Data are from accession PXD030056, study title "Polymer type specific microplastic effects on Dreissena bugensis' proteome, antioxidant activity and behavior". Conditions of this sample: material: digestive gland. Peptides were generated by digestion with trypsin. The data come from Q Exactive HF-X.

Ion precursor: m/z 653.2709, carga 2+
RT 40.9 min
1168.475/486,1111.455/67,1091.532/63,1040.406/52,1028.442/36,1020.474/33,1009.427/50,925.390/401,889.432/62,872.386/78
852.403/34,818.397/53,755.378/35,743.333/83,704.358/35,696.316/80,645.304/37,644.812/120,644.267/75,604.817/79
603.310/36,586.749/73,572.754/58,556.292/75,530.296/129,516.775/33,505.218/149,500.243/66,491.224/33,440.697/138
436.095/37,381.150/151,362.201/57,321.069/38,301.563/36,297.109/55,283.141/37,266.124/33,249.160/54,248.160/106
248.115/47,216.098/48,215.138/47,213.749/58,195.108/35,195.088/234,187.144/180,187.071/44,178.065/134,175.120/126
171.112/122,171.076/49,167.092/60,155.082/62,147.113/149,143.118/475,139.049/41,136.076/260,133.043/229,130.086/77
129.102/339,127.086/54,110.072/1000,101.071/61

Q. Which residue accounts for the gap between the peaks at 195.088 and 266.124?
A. Difference 71.036, in line with alanine (A) (residue mass 71.037).

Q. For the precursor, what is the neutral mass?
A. Applying (m/z − 1.00728) × 2 yields 1304.527 Da.

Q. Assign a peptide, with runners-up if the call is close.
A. HGADIRDDEYD
Posterior probability: 99%

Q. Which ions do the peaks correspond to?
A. 297.11 is y2 | 925.39 is y7 | 1040.41 is y8 | 1111.46 is y9 | 1168.48 is y10 | 195.09 is b2 | 266.12 is b3 | 381.15 is b4 | 440.70 is b8²⁺ | 1009.43 is b9 | 505.22 is b9²⁺ | 586.75 is b10²⁺ | 248.12 is b3-H2O | 167.09 is a2 | 644.27 is prec-H2O²⁺ | 187.07 is internal AD | 500.24 is internal DIRD | 110.07 is imm. H | 136.08 is imm. Y